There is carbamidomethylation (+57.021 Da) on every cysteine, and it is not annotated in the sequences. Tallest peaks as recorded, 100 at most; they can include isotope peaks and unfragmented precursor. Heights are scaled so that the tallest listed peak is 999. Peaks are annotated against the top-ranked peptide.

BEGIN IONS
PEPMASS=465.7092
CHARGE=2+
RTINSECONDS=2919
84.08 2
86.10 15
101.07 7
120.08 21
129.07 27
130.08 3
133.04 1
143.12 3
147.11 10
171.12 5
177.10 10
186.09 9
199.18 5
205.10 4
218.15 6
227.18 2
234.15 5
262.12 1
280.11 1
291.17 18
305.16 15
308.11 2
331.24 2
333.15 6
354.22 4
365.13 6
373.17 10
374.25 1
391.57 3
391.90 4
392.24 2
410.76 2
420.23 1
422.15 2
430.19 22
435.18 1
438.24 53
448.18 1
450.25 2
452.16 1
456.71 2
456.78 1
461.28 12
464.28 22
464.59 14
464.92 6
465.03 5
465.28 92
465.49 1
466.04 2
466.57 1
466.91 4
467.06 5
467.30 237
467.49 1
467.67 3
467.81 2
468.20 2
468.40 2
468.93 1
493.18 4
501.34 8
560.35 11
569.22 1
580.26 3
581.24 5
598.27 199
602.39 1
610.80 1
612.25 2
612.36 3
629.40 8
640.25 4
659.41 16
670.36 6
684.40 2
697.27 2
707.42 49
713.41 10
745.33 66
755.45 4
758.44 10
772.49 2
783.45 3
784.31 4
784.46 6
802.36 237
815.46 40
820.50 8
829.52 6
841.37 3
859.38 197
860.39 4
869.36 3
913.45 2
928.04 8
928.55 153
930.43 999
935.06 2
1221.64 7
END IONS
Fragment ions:
y1	147.11
y2	234.15
y3	291.17
y4	438.24
y5	598.27
y6	745.33
y6 2+	373.17
y7	802.36
y8	859.38
y8 2+	430.19
b2	129.07
b3	186.09
b4	333.15
b5	493.18
b6	640.25
b7	697.27
b8	784.31
y4-H2O	420.23
y5-H2O	580.26
y5-NH3	581.24
y8-H2O	841.37
a2	101.07
a4	305.16
precursor-H2O 2+	456.71
internal GGF	262.12
internal GFC	365.13
internal CFGS	452.16
imm K-NH3	84.08
imm F	120.08
imm C(cam)	133.04
y8 iso1	860.39
Plausible peptides: {"AGGFCFGSK": "99%"}
Molecular formula: C41H59N11O12S
Theoretical neutral mass: 929.4065 Da
Explained intensity: 34%
Bond coverage: 8 of 8
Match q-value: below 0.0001
Measured neutral mass: 929.404 Da

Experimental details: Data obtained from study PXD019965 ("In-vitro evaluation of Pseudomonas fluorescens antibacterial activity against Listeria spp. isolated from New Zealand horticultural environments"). The sample was obtained from Pseudomonas fluorescens. Sample details: material: cells; medium: BHI broth; time: 24 h growth; extract: whole-cell lysate, tryptic digest. Cleavage enzyme: trypsin. Instrument used: TripleTOF 6600.